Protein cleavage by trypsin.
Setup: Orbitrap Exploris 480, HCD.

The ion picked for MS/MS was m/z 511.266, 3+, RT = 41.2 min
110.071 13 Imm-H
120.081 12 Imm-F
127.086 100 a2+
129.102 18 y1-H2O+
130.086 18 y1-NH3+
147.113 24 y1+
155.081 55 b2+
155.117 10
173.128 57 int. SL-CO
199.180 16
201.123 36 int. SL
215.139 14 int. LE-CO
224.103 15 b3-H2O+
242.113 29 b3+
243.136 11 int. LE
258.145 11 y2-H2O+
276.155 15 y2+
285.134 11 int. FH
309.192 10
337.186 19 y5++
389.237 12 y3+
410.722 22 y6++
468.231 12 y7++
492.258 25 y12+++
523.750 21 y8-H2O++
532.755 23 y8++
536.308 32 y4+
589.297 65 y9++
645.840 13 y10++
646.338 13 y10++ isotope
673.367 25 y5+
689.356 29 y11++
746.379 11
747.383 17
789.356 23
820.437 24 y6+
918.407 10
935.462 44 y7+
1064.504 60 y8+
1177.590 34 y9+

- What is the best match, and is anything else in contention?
  1) GPSLLEDFHFLEK (99%)